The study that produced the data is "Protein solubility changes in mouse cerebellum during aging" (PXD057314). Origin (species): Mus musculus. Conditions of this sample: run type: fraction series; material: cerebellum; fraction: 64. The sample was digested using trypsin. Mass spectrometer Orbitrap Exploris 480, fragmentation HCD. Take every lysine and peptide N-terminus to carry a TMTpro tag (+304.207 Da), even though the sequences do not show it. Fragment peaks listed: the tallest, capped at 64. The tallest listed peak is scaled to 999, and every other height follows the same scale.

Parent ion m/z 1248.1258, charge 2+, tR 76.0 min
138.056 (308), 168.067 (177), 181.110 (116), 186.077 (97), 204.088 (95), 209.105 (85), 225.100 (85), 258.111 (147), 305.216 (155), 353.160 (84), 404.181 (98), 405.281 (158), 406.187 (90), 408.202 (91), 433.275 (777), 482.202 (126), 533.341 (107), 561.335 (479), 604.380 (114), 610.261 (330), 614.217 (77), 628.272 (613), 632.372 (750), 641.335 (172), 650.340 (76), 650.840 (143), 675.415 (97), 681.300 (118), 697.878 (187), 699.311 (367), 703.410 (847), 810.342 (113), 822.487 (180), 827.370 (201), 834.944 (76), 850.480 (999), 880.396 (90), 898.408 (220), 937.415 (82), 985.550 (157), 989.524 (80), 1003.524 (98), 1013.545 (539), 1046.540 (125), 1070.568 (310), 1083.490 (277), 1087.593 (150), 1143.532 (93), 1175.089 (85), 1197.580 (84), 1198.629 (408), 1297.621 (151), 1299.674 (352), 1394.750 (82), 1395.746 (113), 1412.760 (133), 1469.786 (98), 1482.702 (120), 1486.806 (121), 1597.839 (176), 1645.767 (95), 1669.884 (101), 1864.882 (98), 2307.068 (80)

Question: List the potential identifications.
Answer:
1) QQAAFYGQTLGQAQAHSQEQ, probability 99%

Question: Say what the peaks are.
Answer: b5+ 850.480; b4+ 703.410; b1+ 433.275; b3+ 632.372; y5+ 628.272; b6+ 1013.545; b2+ 561.335; b8+ 1198.629; y6+ 699.311; b9+ 1299.674; y5-H2O+ 610.261; b7+ 1070.568; y10+ 1083.490; y8+ 898.408; y7+ 827.370; a5+ 822.487; b12+ 1597.839; a1+ 405.281; a6+ 985.550; cleaved tag 305.216; y12+ 1297.621; y2-H2O+ 258.111; b10+ 1412.760; int HSQE 482.202; b17++ 1046.540; y14+ 1482.702; y6-H2O+ 681.300; int AH-CO 181.110; a3+ 604.380; b10-H2O+ isotope 1395.746; y7-NH3+ 810.342; a2+ 533.341; b11+ 1469.786; y3+ 404.181; a4+ 675.415; y15+ 1645.767; int AQAH 408.202; y8-H2O+ 880.396; int AH 209.105; int HS 225.100; b19++ 1175.089; int HSQ 353.160; b10-H2O+ 1394.750